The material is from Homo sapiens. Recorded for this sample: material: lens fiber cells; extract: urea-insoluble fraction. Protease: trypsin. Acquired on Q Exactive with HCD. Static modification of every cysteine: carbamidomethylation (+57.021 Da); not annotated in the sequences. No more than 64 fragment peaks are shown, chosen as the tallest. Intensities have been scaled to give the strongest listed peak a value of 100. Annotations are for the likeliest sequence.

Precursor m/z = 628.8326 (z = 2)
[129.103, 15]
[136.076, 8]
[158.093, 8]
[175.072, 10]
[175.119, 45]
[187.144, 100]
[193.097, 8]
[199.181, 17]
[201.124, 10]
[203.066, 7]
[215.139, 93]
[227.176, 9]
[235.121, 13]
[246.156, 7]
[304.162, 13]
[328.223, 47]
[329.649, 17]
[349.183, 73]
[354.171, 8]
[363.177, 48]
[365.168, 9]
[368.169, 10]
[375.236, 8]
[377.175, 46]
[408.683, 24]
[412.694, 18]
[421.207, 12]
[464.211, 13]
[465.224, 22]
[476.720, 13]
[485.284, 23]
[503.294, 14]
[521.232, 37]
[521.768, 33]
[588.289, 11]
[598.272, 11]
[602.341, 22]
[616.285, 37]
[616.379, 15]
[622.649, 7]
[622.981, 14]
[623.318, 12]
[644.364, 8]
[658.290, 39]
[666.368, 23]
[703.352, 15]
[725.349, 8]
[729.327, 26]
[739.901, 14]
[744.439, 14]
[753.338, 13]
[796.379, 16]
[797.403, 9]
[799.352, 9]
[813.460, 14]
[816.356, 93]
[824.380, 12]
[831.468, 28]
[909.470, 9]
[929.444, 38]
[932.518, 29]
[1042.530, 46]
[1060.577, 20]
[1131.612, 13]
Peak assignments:
- y1, 175.119
- y3, 349.183
- y4, 464.211
- y5, 521.232
- y6, 658.290
- y6++, 329.649
- y7, 729.327
- y7++, 365.168
- y8, 816.356
- y8++, 408.683
- y9, 929.444
- y9++, 465.224
- y10, 1042.530
- y10++, 521.768
- b2, 215.139
- b3, 328.223
- y1-NH3, 158.093
- a2, 187.144
- internal SS, 175.072
- internal IL-CO, 199.181
- internal IS, 201.124
- internal N[+0.9840]S, 203.066
- internal IL, 227.176
Call: TILISAHGN[+0.9840]SSR
Certainty: firm, 99%
Molecular formula: C52H89N17O19
Calculated mass: 1255.6521 Da
Mass error: -1.1 ppm
Bonds covered: 9 of 11
Neutral mass: 1255.651 Da
Stretches of unproven order: T1-I2